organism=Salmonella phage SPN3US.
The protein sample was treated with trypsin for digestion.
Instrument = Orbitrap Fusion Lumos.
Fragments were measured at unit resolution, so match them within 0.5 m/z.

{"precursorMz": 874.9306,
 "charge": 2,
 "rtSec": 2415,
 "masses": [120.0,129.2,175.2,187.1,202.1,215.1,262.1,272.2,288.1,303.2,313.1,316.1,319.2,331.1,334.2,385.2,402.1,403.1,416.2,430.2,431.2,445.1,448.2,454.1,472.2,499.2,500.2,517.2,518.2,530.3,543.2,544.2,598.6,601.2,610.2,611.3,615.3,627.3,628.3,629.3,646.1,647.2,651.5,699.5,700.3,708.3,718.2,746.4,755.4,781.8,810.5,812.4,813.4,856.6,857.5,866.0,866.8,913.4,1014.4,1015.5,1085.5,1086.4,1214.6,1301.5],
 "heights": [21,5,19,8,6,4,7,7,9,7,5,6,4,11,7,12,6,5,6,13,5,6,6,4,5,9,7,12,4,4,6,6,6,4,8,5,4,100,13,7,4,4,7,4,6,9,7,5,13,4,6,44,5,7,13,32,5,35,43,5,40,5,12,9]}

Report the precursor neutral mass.
(m/z − 1.00728) × 2 = 1747.847 Da.

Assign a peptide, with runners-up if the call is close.
- EGFNSEATTGKPNLQR (confident, 99%)

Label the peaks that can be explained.
y5: 627.3
y7: 812.4
y9: 1014.4
y10: 1085.5
y8: 913.4
precursor-H2O²⁺: 866.0
imm. F: 120.0
y1: 175.2
y5 isotope: 628.3
b4-H2O: 430.2
y6: 755.4
y11: 1214.6
b5-H2O: 517.2
y12: 1301.5
y9-H2O²⁺ or y9-NH3²⁺: 499.2
y13²⁺: 708.3
b2: 187.1
b3: 334.2
y12²⁺: 651.5
y2: 303.2
b7-NH3: 718.2
y3: 416.2
y10²⁺: 543.2
y15²⁺: 810.5
b3-H2O: 316.1
b4: 448.2
y10 isotope: 1086.4
y7 isotope: 813.4
y9 isotope: 1015.5
y14²⁺: 781.8
b6-H2O: 646.1
y4: 530.3

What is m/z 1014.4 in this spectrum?
m/z 1014.4 represents y9, namely the last 9 residues (TTGKPNLQR), charge 1+.

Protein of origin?
site-specific DNA-methyltransferase (adenine-specific) (SPN3US_0105, G5DEJ8), residues 85 to 100.

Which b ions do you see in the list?
b2, b3 and b4.

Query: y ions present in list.
y1, y2, y3, y4, y5, y6, y7, y8, y9, y10, y11, y12, y13, y14 and y15.